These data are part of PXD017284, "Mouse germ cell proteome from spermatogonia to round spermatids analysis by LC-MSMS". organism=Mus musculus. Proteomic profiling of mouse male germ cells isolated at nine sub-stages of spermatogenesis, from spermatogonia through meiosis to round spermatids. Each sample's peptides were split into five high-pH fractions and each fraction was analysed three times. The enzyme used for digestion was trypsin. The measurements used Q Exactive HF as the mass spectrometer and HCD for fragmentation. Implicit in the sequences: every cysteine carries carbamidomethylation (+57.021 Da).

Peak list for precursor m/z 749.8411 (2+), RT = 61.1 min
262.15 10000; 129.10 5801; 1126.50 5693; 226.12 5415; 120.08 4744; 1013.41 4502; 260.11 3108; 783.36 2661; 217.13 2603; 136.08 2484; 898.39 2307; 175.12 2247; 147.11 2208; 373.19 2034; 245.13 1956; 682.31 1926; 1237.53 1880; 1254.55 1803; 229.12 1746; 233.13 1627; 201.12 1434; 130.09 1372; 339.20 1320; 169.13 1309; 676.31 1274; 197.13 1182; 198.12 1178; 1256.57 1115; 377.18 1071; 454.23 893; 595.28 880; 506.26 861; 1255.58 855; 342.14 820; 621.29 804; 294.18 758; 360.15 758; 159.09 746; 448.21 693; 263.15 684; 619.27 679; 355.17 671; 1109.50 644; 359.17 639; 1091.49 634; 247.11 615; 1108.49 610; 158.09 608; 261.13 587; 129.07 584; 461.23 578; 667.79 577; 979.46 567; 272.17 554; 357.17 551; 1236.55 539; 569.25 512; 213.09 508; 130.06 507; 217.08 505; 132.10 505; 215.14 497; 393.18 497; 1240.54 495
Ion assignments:
mz,ion
175.12,y_1 +R
262.15,y_2 +S
377.18,y_3 +N[+0.9840]
448.21,y_4 +A
595.28,y_5 +F
682.31,y_6 +S
783.36,y_7 +T
898.39,y_8 +D
1013.41,y_9 +D
1126.50,y_10 +L
1254.55,y_11 +Q
676.31,y_12^2+ +P
245.13,b_2 +FP
373.19,b_3 +Q
1237.53,b_11
158.09,y_1-NH3
359.17,y_3-H2O
360.15,y_3-NH3
1108.49,y_10-H2O
1236.55,y_11-H2O
619.27,y_11-NH3^2+
667.79,y_12-NH3^2+
355.17,b_3-H2O
217.13,a_2
198.12,PQ-CO internal
201.12,LD-CO internal
217.08,DT internal
226.12,PQ internal
229.12,LD internal
339.20,PQL internal
357.17,QLD internal
569.25,PQLDD internal
120.08,Imm-F
1109.50,y_10-H2O isotope
Best hit: FPQLDDTSFAN[+0.9840]SR, confident, 99%
Mods: deamidation on N11
Molecular formula: C65H95N17O24
Calculated mass: 1497.6736 Da
Precursor mass error: -4.0 ppm
Intensity explained: 66%
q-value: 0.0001
Residues the ladder does not order: none